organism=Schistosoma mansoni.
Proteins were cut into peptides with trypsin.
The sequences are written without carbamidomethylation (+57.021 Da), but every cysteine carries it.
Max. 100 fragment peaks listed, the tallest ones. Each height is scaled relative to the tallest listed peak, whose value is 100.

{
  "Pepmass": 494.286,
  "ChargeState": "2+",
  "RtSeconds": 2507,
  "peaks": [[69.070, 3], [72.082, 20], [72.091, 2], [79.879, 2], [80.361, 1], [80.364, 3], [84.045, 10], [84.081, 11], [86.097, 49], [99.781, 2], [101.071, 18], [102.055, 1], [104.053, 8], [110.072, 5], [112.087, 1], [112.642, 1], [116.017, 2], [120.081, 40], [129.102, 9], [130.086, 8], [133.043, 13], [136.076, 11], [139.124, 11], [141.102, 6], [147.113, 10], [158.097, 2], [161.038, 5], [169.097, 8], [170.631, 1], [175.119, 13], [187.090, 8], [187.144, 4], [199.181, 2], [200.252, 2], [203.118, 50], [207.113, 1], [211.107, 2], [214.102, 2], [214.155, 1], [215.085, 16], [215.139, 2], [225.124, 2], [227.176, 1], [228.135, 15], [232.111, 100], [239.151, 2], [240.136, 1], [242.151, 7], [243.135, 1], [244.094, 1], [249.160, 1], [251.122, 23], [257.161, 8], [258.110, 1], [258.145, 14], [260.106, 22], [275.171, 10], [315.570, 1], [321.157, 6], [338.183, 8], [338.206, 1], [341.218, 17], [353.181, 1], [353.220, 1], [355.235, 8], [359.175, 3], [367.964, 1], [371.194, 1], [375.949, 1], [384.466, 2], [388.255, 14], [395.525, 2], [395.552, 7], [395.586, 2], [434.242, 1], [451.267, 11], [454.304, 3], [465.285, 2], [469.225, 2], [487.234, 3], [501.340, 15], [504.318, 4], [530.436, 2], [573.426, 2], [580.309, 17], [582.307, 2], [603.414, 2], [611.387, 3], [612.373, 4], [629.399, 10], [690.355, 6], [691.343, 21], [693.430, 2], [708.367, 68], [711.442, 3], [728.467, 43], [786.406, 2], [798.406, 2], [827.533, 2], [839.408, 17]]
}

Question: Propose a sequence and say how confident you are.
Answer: CVVQLLQK
P(correct): 99%

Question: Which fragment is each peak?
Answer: 147.113 (y1), 275.171 (y2), 388.255 (y3), 501.340 (y4), 629.399 (y5), 728.467 (y6), 827.533 (y7), 260.106 (b2), 359.175 (b3), 487.234 (b4), 129.102 (y1-H2O), 130.086 (y1-NH3), 257.161 (y2-H2O), 258.145 (y2-NH3), 612.373 (y5-NH3), 711.442 (y6-NH3), 469.225 (b4-H2O), 582.307 (b5-H2O), 133.043 (a1), 232.111 (a2), 341.218 (internal-VQL), 355.235 (internal-QLL), 454.304 (internal-VQLL), 72.082 (Imm-V), 84.045 (Imm-Q-NH3), 84.081 (Imm-K-NH3), 86.097 (Imm-L/I), 101.071 (Imm-Q)

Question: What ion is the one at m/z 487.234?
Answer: m/z 487.234 is labelled b4, which refers to the first 4 residues (CVVQ), charge 1+.

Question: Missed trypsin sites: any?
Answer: The peptide contains none.

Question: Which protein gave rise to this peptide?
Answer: Basement membrane-specific heparan sulfate proteoglycan core protein (A0A5K4F322), residues 5215 to 5222; number of other genes with the same peptide: 1.